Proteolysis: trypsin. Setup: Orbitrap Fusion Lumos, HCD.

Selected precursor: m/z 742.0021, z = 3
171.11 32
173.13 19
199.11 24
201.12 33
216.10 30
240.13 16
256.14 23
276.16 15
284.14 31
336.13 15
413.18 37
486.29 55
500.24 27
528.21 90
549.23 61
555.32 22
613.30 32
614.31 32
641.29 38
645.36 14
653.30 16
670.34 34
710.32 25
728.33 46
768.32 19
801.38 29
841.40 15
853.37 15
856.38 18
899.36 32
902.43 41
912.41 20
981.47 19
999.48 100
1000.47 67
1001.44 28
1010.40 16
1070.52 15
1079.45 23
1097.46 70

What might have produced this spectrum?
LSPWEDLSQAPTMDS[Phospho]PLEK
Confidence: 0.99

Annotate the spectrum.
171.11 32 internal-PT-28
173.13 19 a2
199.11 24 internal-PT
201.12 33 b2
216.10 30 internal-SQ
240.13 16 unknown
256.14 23 internal-PW-28
276.16 15 y2
284.14 31 internal-PW
336.13 15 unknown
413.18 37 internal-PWE
486.29 55 y4
500.24 27 y9-98^2
528.21 90 internal-PWED
549.23 61 y9^2
555.32 22 y5-98
613.30 32 b5
614.31 32 unknown
641.29 38 internal-PWEDL
645.36 14 unknown
653.30 16 y5
670.34 34 y6-98
710.32 25 b6-18
728.33 46 b6
768.32 19 y6
801.38 29 y7-98
841.40 15 b7
853.37 15 unknown
856.38 18 unknown
899.36 32 y7
902.43 41 y8-98
912.41 20 unknown
981.47 19 unknown
999.48 100 y9-98
1000.47 67 unknown
1001.44 28 unknown
1010.40 16 unknown
1070.52 15 y10-98
1079.45 23 y9-18
1097.46 70 y9

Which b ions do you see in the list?
b2, b5, b6 and b7.